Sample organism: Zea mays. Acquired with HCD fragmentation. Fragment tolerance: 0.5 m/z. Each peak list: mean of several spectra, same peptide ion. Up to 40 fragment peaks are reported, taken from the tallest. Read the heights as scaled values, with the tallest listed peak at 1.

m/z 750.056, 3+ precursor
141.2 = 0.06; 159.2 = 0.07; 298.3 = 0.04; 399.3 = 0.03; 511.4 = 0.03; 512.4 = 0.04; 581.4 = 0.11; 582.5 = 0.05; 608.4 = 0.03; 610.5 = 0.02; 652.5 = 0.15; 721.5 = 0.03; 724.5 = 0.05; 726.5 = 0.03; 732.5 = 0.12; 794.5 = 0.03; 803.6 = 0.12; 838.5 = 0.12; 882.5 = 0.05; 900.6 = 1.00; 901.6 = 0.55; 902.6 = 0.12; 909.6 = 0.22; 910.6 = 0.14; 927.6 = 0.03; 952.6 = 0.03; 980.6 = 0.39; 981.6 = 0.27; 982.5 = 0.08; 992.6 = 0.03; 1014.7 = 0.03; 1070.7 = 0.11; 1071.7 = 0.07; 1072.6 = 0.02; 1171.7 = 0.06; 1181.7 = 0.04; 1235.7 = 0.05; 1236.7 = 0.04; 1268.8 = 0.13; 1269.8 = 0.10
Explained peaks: y6 732.5 | y7 803.6 | y8 900.6 | y10 1070.7 | y11 1171.7 | y12 1268.8 | b5 581.4 | b6 652.5 | b7 838.5 | b8 909.6 | b9 980.6 | b12 1235.7 | y8-H2O 882.5 | a9 952.6 | W immonium 159.2 | b5 isotope 582.5 | y8 isotope 901.6 | b8 isotope 910.6 | b9 isotope 981.6 | y10 isotope 1071.7 | b12 isotope 1236.7 | y12 isotope 1269.8
Assignment: C[Carbamidomethyl]VLHAAWAAPTGLPAETLVDR
Posterior probability: 99%
Modifications: carbamidomethylation on C1
Elemental formula: C100H158N28O29S
Theoretical neutral mass: 2247.1470 Da
Matched intensity: 84%